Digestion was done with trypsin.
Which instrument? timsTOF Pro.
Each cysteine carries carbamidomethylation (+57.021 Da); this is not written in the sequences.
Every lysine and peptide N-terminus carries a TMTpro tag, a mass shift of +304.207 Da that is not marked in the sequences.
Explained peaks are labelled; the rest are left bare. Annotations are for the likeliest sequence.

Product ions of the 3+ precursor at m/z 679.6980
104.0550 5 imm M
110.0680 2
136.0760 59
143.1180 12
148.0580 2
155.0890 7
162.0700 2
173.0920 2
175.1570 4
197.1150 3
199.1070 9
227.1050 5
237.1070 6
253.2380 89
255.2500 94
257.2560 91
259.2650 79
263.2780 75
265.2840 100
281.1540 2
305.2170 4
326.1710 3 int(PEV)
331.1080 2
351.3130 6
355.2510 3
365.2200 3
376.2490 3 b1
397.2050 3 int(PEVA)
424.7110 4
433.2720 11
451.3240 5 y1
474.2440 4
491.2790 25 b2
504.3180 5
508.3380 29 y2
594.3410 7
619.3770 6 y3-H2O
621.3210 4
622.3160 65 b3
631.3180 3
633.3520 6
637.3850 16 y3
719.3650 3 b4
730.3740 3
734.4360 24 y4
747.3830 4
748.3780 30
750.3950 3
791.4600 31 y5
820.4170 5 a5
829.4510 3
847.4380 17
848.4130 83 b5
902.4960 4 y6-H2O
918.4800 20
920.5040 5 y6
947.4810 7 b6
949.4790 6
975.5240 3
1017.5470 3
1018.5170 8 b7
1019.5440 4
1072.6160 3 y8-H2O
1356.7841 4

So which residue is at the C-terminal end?
Lysine (K).

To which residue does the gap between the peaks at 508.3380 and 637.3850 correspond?
The residue mass of glutamate (E) is 129.0426, which matches the gap of 129.0470.

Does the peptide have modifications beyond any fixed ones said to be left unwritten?
Negative.

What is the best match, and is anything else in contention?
{"ADMPEVAVEGPEGK": "99%"}

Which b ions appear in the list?
b1, b2, b3, b4, b5, b6 and b7.

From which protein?
Neuroblast differentiation-associated protein AHNAK isoform X20 (Ahnak, A0A9J7GVT0), residues 2284 to 2297.